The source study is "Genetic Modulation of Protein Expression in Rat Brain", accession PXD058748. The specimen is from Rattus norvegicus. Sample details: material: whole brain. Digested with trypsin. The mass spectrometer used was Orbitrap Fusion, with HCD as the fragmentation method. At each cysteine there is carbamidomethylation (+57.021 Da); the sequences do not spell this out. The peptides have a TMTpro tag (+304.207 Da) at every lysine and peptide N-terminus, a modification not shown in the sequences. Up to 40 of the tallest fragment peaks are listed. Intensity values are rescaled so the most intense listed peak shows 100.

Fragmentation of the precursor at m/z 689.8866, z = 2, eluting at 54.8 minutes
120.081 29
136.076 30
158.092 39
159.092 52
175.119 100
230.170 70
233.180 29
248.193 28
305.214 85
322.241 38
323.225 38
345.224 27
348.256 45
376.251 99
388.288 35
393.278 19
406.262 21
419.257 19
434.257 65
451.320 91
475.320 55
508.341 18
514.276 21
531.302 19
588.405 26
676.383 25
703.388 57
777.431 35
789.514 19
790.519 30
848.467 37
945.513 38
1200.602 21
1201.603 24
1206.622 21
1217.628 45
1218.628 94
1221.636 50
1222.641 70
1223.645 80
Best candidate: ELETAWGLR (high, 99%)
Chemical formula: C56[13C]7H100N14[15N]2O18
Error: +0.7 ppm
Matched intensity: 36%
Bond coverage: 6 of 8
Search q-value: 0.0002
Precursor neutral mass: 1377.759 Da
Order not fixed by the main ion series: L2-E3, G7-L8
Annotated peaks: y1-NH3 = 158.092, imm. W = 159.092, y1 = 175.119, whole tag = 305.214, y3 = 345.224, a1 = 406.262, b1 = 434.257, y4-NH3 = 514.276, y4 = 531.302, b3 = 676.383, y6 = 703.388, b4 = 777.431, b5 = 848.467, y8 = 945.513